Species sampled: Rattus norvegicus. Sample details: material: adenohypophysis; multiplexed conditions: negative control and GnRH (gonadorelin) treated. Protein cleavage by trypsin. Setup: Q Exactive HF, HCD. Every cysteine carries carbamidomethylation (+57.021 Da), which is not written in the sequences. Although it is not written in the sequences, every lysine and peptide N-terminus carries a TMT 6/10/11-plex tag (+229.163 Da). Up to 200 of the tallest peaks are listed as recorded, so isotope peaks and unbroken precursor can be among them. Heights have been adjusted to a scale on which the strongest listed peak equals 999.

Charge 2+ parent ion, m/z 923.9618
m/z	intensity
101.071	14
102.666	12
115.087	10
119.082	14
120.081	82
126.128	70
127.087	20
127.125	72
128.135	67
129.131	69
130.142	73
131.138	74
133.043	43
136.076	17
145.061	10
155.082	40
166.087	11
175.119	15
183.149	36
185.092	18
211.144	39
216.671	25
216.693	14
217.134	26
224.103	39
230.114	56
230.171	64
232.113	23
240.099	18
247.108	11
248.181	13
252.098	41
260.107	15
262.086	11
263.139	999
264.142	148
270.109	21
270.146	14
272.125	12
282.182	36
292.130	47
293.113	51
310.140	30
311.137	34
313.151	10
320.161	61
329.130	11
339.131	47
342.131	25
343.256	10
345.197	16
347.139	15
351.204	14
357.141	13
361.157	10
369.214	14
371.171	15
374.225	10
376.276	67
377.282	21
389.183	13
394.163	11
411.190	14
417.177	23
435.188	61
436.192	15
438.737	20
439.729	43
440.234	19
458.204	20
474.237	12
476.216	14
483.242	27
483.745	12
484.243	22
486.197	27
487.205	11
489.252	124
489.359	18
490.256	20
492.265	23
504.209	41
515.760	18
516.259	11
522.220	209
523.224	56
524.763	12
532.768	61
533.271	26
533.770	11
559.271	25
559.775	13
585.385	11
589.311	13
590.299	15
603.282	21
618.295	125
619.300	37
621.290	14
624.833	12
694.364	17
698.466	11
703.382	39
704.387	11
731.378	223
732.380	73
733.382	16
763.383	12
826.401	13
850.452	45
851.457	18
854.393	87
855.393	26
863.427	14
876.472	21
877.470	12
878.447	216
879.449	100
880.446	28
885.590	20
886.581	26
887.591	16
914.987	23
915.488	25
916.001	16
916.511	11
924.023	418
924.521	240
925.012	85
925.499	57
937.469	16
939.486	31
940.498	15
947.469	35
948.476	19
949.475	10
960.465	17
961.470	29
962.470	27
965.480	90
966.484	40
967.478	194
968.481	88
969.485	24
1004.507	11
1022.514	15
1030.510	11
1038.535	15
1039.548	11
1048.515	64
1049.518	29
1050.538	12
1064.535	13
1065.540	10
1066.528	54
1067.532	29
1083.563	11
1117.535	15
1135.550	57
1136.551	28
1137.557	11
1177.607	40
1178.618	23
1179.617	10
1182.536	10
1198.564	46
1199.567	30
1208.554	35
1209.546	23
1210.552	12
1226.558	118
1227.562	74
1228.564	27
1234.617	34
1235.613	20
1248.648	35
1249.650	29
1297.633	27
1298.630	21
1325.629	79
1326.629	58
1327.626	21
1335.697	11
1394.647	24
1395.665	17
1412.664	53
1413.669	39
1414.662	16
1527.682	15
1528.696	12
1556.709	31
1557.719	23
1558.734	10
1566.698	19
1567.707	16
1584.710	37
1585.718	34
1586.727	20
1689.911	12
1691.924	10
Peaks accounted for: 967.478 [b6] | 968.481 [b6 isotope] | 854.393 [b5] | 120.081 [F immonium] | 131.138 [tag reporter] | 130.142 [tag reporter] | 127.125 [tag reporter] | 126.128 [tag reporter] | 129.131 [tag reporter] | 128.135 [tag reporter] | 230.171 [intact tag] | 1135.550 [y10-H2O] | 293.113 [y2-NH3] | 292.130 [y2-H2O] | 133.043 [C(cam) immonium] | 1177.607 [b8] | 1248.648 [b9] | 939.486 [a6] | 310.140 [y2] | 1249.650 [b9 isotope] | 1136.551 [y10-H2O isotope] | 855.393 [b5 isotope] | 969.485 [b6 2nd isotope] | 492.265 [b2] | 1178.618 [b8 isotope] | 136.076 [Y immonium] | 694.364 [b4] | 101.071 [Q immonium] | 411.190 [y3] | 863.427 [y8-NH3] | 826.401 [a5] | 1064.535 [b7] | 394.163 [y3-NH3] | 1137.557 [y10-H2O 2nd isotope] | 1335.697 [b10] | 1065.540 [b7 isotope] | 1179.617 [b8 2nd isotope]
Rank 1: FDTTCLPLASTTQY (highly likely)
Modifications: only the fixed ones; Formula: C79[13C]4H128N17[15N]O27S; Intensity explained: 19%; Backbone bonds with an ion: 10 of 13; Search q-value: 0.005; From protein: Dysferlin (Dysf, A0A0G2K7B6); Precursor neutral mass: 1845.909 Da; Termini: one end was not made by the enzyme; Order taken from the database: F1-D2, Q13-Y14